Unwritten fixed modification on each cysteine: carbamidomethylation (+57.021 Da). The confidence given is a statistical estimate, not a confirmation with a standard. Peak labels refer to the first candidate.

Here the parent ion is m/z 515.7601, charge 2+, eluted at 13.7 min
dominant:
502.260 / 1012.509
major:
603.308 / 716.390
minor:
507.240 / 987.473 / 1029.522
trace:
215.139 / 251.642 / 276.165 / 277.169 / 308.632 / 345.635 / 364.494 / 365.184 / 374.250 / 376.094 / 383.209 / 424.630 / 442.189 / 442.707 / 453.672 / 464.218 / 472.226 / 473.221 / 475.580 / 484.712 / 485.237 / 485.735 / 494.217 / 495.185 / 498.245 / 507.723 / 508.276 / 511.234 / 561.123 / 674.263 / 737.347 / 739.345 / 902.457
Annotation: 276.165 y2, 502.260 y4, 603.308 y5, 716.390 y6, 902.457 y8, 485.237 y4-NH3, 737.347 b7-H2O, 215.139 IT internal
Putative peptide: QGEITPETR (firm)
Molecular formula: C42H71N13O17; Precursor mass error: -3.3 ppm; Share of listed intensity explained: 38%; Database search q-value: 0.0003; Taxon: Caulobacter vibrioides; Order not shown by the fragments: G2-E3, P6-E7, T8-R9

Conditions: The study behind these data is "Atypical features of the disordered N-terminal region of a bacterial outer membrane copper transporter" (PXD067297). The origin of the sample is Caulobacter vibrioides NA1000. Sample conditions: strain: NA1000; medium: PYE. Digestion of the proteins employed trypsin. MS/MS acquired on timsTOF Pro.